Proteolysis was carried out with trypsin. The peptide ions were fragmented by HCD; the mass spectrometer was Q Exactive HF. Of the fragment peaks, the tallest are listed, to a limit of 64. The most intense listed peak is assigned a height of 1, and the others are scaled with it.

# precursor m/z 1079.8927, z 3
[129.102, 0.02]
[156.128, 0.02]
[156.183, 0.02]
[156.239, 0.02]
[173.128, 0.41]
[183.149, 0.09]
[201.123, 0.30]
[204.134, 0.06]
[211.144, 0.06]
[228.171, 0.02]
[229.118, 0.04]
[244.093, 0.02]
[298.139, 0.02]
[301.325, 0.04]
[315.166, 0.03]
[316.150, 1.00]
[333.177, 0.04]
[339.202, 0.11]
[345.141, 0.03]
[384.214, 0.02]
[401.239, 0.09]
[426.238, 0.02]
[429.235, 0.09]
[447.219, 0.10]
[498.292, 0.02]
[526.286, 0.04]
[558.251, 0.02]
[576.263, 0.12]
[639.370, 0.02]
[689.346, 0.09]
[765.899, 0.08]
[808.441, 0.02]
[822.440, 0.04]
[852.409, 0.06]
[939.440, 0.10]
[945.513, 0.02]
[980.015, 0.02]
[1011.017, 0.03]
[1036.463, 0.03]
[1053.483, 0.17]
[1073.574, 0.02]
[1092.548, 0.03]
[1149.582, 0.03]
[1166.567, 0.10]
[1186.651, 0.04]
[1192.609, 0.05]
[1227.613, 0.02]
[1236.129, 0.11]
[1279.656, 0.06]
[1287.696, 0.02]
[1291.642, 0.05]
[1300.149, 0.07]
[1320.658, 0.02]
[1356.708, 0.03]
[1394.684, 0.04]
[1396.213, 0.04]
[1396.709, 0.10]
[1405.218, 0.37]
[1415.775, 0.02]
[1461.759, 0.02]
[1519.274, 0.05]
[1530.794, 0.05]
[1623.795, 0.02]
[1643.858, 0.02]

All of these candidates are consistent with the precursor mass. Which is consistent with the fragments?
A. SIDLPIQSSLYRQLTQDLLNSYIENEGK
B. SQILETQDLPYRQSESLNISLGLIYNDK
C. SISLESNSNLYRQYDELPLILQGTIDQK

Candidate A, SIDLPIQSSLYRQLTQDLLNSYIENEGK.

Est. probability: 99%
Peaks accounted for:
* 129.102 = y1-H2O+
* 173.128 = a2+
* 183.149 = int LP-CO
* 201.123 = b2+
* 204.134 = y2+
* 211.144 = int LP
* 229.118 = int ID
* 244.093 = int QD
* 298.139 = b3-H2O+
* 315.166 = y3-H2O+
* 316.150 = b3+
* 333.177 = y3+
* 339.202 = int PIQ
* 345.141 = int TQD
* 401.239 = a4+
* 429.235 = b4+
* 447.219 = y4+
* 498.292 = a5+
* 526.286 = b5+
* 558.251 = y5-H2O+
* 576.263 = y5+
* 639.370 = b6+
* 689.346 = y6+
* 852.409 = y7+
* 939.440 = y8+
* 980.015 = b17++
* 1011.017 = y17++
* 1036.463 = y9-NH3+
* 1053.483 = y9+
* 1092.548 = y18++
* 1166.567 = y10+
* 1192.609 = y20++
* 1227.613 = y21-NH3++
* 1236.129 = y21++
* 1279.656 = y11+
* 1291.642 = y22-NH3++
* 1300.149 = y22++
* 1394.684 = y12+
* 1396.709 = y24-NH3++
* 1405.218 = y24++
* 1461.759 = y25++
* 1519.274 = y26++
* 1623.795 = y14+